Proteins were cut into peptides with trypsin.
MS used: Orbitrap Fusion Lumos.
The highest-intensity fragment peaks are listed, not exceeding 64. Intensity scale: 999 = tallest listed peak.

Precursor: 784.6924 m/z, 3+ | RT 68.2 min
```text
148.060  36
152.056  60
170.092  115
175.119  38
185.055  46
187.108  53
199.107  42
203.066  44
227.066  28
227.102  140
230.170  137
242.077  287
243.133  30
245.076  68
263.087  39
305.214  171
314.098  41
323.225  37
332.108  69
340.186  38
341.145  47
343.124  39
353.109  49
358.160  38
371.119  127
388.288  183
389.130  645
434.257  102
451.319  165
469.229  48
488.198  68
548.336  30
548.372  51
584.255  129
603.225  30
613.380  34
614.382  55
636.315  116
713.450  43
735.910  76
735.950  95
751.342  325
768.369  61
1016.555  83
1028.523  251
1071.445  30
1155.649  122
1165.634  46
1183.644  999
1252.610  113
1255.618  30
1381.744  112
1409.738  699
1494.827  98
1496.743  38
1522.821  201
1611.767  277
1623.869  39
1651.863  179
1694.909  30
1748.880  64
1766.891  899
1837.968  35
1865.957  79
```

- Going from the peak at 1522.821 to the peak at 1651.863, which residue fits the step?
  Spacing 129.042 -> glutamate (E), residue mass 129.043.

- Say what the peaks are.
  y1	148.060
y2	263.087
b1	434.257
b3	636.315
b4	751.342
b5	1183.644
b7	1409.738
b8	1522.821
b9	1651.863
b10	1766.891
b11	1865.957
y2-H2O	245.076
y3-H3PO4	332.108
y4-H3PO4	389.130
y5-H3PO4	488.198
y6-H3PO4	603.225
y10-H3PO4	1071.445
b5-H2O	1165.634
b10-H2O	1748.880
a5	1155.649
a7	1381.744
a8	1494.827
a9	1623.869
a11	1837.968
int SD-H2O	185.055
int PE-CO	199.107
int SD	203.066
int PE	227.102
int EI	243.133
int PEI	340.186
int IED	358.160
int PEIE	469.229
int DK[TMTpro]	548.336
int PEIED	584.255
intact tag	305.214

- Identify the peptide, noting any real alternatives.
  #1 [TMTpro]-ESDDK[TMTpro]PEIEDVGS[Phospho]DE [almost certain, 99%]

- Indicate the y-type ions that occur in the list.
  y1 and y2.

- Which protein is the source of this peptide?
  Heat shock protein HSP 90-alpha (Hsp90aa1, P07901), residues 251 to 265.

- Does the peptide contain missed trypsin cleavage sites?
  No site was missed.